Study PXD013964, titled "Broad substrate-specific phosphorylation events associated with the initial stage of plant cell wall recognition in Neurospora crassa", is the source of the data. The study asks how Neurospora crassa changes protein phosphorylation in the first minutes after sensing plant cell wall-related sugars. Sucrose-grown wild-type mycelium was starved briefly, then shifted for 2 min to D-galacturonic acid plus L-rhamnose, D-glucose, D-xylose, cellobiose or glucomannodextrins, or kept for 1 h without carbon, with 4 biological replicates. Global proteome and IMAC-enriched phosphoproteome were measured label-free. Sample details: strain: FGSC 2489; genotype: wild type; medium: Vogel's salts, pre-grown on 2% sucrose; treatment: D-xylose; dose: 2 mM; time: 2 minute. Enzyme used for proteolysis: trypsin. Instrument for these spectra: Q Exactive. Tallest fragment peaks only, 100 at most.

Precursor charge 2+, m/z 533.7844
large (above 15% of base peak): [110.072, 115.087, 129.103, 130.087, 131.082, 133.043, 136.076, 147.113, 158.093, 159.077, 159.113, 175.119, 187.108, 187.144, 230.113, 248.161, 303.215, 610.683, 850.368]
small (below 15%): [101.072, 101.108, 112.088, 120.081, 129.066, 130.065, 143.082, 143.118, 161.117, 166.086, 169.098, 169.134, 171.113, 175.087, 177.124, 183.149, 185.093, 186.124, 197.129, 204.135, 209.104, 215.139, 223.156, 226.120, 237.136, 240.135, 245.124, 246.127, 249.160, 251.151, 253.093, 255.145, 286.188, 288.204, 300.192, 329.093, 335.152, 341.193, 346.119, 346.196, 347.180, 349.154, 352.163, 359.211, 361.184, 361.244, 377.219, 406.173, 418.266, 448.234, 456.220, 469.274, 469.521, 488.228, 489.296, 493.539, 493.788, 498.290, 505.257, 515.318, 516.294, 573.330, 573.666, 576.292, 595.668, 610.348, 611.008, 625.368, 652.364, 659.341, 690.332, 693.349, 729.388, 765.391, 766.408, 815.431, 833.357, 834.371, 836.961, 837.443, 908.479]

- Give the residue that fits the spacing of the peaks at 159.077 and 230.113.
  The gap equals 71.036 and corresponds to alanine (A), which has a residue mass of 71.037.

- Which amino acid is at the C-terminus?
  Lysine, written K.

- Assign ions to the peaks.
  {"147.113": "y1 +K", "248.161": "y2 +T", "361.244": "y3 +I", "418.266": "y4 +G", "489.296": "y5 +A", "652.364": "y6 +Y", "766.408": "y7 +N", "837.443": "y8 +A", "908.479": "y9 +A", "159.077": "b2 +SA", "230.113": "b3 +A", "129.103": "y1-H2O", "130.087": "y1-NH3", "131.082": "a2", "406.173": "internal NYAG", "101.108": "K immonium", "136.076": "Y immonium"}

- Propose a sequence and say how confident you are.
  SAAANYAGITK
Confidence: 0.90
Not ruled out: -